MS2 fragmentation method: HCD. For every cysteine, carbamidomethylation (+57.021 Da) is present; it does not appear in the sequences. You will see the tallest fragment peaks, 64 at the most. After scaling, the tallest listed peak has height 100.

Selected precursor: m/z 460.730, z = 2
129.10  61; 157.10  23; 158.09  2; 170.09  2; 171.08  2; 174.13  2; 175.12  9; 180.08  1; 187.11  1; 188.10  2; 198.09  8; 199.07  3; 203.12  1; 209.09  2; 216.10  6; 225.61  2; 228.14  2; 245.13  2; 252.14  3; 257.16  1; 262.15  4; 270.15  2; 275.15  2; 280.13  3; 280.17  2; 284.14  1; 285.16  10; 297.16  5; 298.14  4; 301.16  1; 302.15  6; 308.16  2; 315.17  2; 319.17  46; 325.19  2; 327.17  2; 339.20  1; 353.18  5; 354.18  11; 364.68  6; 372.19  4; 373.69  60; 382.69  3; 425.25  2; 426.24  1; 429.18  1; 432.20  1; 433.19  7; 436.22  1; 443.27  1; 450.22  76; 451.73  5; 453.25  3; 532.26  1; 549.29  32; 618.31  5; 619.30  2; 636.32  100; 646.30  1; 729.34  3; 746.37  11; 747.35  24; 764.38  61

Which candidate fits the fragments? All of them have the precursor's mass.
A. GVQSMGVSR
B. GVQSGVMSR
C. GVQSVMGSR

GVQSVMGSR, listed as C.

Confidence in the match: probable, 90%
Fragment matches:
a(2): 129.10
b(2): 157.10
y(1)-NH3: 158.09
y(1): 175.12
SV internal: 187.11
QS-CO internal: 188.10
QS-H2O internal: 198.09
QS internal: 216.10
y(4)(2+): 225.61
VQ internal: 228.14
y(2)-NH3: 245.13
a(3): 257.16
y(2): 262.15
y(5)(2+): 275.15
b(3): 285.16
VQS-H2O internal: 297.16
y(3)-H2O: 301.16
y(3)-NH3: 302.15
VQS internal: 315.17
y(3): 319.17
b(4)-H2O: 354.18
b(4): 372.19
y(7)-H2O(2+): 373.69
y(7)(2+): 382.69
y(4)-H2O: 432.20
y(4)-NH3: 433.19
y(4): 450.22
prec-H2O(2+): 451.73
b(5)-H2O: 453.25
y(5)-NH3: 532.26
y(5): 549.29
y(6)-H2O: 618.31
y(6)-NH3: 619.30
y(6): 636.32
y(7)-H2O: 746.37
y(7)-NH3: 747.35
y(7): 764.38